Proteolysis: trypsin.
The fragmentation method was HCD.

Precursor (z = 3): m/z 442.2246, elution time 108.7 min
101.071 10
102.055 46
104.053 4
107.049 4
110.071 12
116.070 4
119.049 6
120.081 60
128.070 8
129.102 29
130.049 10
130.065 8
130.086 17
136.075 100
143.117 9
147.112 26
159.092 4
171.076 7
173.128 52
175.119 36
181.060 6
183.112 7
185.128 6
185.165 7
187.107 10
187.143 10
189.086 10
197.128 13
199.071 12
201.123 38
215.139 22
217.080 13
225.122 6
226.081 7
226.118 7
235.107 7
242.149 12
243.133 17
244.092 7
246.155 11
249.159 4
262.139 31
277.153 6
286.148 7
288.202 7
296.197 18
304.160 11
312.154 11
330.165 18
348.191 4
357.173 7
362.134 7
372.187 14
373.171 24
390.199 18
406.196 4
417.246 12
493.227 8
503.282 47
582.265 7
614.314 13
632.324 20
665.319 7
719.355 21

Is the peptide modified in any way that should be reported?
Modifications to report: none.

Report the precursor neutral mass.
The expression (m/z − 1.00728) × 3 evaluates to 1323.652 Da.

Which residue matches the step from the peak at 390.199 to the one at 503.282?
Between the peaks lies a gap of 113.083, matching leucine or isoleucine (L/I), for which the residue mass is 113.084.

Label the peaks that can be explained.
ion	m/z
imm. Q	101.071
imm. E	102.055
y1-H2O	129.102
y1-NH3	130.086
imm. Y	136.075
y1	147.112
a2	173.128
b2-H2O	183.112
SE-CO internal	189.086
SE-H2O internal	199.071
b2	201.123
LE-CO internal	215.139
SE internal	217.080
LE-H2O internal	225.122
LQ internal	242.149
LE internal	243.133
QD internal	244.092
y2	262.139
b3-H2O	296.197
SLE-H2O internal	312.154
SLE internal	330.165
LQD internal	357.173
y3-H2O	372.187
y3-NH3	373.171
y3	390.199
LEY internal	406.196
SLEY internal	493.227
y4	503.282
y5-H2O	614.314
y5	632.324
y6	719.355

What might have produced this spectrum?
1) ISLEYSELQDK [firm]

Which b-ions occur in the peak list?
b2.

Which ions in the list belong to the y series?
y1, y2, y3, y4, y5 and y6.